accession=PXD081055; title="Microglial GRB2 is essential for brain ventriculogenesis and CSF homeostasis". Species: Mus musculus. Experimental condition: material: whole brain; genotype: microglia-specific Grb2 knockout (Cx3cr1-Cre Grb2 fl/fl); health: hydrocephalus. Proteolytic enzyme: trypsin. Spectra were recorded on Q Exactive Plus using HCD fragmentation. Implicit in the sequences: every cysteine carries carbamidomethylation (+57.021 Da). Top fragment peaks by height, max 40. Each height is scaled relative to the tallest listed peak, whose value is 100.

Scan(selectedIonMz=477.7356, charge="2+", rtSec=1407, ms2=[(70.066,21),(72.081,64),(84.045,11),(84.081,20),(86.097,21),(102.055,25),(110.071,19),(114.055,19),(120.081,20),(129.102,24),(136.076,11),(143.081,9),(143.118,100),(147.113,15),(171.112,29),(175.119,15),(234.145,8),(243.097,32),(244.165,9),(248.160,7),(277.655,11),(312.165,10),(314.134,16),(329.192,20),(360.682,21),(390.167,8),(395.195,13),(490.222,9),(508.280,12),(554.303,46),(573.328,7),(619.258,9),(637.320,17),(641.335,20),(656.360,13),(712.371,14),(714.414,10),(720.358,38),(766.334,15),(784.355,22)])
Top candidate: (ac)-AEASPQPGR
Estimated confidence: secure
Alternative assignments: nothing close
PTMs: acetylation on the N-terminus
Formula: C39H63N13O15
Mass error: -0.0 ppm
Cleavages seen: 6 of 8
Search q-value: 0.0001
Species: Mus musculus
Measured neutral mass: 953.457 Da
Residues the ladder does not order: P5-Q6, P7-G8
Assignments: Imm-P 70.066 | Imm-E-H2O 84.045 | Imm-E 102.055 | b1+ 114.055 | y1+ 175.119 | b2+ 243.097 | y5++ 277.655 | y3-NH3+ 312.165 | b3+ 314.134 | y3+ 329.192 | y5+ 554.303 | y6+ 641.335 | y7+ 712.371